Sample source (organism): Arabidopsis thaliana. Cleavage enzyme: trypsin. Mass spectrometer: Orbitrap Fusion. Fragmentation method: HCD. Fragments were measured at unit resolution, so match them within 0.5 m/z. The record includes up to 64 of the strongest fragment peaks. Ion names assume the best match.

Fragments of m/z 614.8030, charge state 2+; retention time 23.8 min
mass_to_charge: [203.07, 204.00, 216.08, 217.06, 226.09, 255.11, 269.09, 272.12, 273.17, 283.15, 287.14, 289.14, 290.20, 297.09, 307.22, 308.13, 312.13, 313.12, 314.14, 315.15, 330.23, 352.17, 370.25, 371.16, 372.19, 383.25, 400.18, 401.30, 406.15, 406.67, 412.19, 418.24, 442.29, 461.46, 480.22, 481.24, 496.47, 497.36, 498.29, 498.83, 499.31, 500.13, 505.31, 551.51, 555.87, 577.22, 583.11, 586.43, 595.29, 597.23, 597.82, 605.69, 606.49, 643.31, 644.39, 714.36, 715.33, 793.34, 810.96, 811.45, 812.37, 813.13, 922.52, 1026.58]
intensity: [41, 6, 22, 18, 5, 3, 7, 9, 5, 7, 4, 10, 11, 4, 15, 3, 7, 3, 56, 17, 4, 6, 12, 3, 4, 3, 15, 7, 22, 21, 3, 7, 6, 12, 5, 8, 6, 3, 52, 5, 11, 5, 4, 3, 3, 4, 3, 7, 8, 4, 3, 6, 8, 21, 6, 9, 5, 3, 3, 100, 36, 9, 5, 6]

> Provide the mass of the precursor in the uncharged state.
Take the m/z, subtract 1.00728, multiply what remains by 2, and you get 1227.591 Da.

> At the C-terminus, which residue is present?
Threonine [T].

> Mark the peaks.
203.07 b2; 217.06 y2; 272.12 b3-H2O; 290.20 b3; 314.14 y3; 400.18 b4-H2O; 406.15 y9(2+); 418.24 b4; 442.29 y4; 461.46 y10-H2O(2+); 643.31 y7 or b7; 714.36 y8; 793.34 y9-H2O; 811.45 y9; 812.37 y9 isotope; 922.52 y10-NH3; 1026.58 y11

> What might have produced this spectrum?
{"MASQPAGGSKPPT": "secure"}

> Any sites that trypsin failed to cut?
None.

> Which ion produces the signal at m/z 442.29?
Peak m/z 442.29 -> y4: the last 4 residues (KPPT), charge 1+.

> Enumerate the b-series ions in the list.
b2, b3 and b4.

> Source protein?
Ras-related protein RABD2c (RABD2C, Q9SEH3), residues 173 to 185; it is shared, with other genes numbering 2.